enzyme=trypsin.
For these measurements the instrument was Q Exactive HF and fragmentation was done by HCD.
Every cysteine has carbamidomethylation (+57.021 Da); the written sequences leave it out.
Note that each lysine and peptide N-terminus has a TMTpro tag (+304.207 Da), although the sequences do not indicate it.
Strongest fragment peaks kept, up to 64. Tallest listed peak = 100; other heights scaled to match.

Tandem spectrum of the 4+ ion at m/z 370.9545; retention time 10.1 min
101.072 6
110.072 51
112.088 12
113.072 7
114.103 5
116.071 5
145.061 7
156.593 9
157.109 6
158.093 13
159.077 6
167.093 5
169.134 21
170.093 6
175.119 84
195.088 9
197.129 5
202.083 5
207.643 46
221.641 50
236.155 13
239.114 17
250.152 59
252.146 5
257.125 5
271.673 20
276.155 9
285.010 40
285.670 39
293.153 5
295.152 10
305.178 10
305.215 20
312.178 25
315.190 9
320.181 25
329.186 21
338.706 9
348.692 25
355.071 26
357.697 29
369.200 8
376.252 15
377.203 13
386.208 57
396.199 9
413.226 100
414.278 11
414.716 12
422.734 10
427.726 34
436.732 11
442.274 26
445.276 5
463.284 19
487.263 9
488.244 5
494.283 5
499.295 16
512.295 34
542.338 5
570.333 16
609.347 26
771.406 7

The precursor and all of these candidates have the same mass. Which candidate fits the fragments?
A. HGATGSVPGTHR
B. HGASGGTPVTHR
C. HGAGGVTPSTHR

B, i.e. HGASGGTPVTHR.

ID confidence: 99%
Peaks accounted for: {"y1": 175.119, "y2": 312.178, "y2++": 156.593, "y3": 413.226, "y4": 512.295, "y5": 609.347, "y5++": 305.178, "b1": 442.274, "b1++": 221.641, "b2": 499.295, "b2++": 250.152, "b3": 570.333, "b3++": 285.670, "b4++": 329.186, "b5++": 357.697, "b6": 771.406, "b6++": 386.208, "b7++": 436.732, "y1-H2O": 157.109, "y1-NH3": 158.093, "y2-NH3": 295.152, "y3-NH3": 396.199, "y4-H2O": 494.283, "b4-H2O++": 320.181, "b5-H2O++": 348.692, "b6-H2O++": 377.203, "b7-H2O++": 427.726, "a1": 414.278, "a3": 542.338, "SG internal": 145.061, "AS internal": 159.077, "PV-CO internal": 169.134, "PV internal": 197.129, "SGG internal": 202.083, "TH internal": 239.114, "imm(H)": 110.072, "imm(R-NH3)": 112.088, "tag ion": 305.215}